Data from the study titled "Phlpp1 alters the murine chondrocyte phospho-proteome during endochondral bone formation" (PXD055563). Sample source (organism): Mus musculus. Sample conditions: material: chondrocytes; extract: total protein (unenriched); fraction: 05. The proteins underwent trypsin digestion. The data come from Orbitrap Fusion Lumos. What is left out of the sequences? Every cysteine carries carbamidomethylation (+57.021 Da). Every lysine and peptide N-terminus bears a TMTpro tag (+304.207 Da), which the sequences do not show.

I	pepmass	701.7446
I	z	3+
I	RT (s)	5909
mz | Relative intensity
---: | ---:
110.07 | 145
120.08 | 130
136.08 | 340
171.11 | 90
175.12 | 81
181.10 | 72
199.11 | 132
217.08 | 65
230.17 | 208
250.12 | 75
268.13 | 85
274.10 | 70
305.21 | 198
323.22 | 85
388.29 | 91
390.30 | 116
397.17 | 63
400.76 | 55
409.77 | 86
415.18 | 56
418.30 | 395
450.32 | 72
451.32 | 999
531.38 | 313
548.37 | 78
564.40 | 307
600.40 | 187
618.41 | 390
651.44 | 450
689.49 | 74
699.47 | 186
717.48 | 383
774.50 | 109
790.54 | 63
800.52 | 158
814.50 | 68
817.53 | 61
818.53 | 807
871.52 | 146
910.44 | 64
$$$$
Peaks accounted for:
| m/z | ion |
|---|---|
| 451.32 | y1 +K |
| 564.40 | y2 +I |
| 651.44 | y3 +S |
| 814.50 | y4 +Y |
| 871.52 | y5 +G |
| 418.30 | b1 +L |
| 531.38 | b2 +L |
| 618.41 | b3 +S |
| 717.48 | b4 +V |
| 818.53 | b5 +T |
| 600.40 | b3-H2O |
| 699.47 | b4-H2O |
| 800.52 | b5-H2O |
| 390.30 | a1 |
| 689.49 | a4 |
| 790.54 | a5 |
| 171.11 | internal TP-CO |
| 181.10 | internal TP-H2O |
| 199.11 | internal TP |
| 217.08 | internal SE |
| 274.10 | internal SEG |
| 415.18 | internal PTSE |
| 136.08 | imm. Y |
| 305.21 | whole tag |
Rank 1: LLSVTPTSEGYSIK
Probability: 99%
Formula: C83[13C]14H161N17[15N]4O29
Theoretical neutral mass: 2102.2120 Da
Mass error: -0.0 ppm
Matched intensity: 80%
Backbone bonds with an ion: 10 of 13
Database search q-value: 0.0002
From protein: Adipose-secreted signaling protein (Adissp, Q9D1K7)
Precursor neutral mass: 2102.212 Da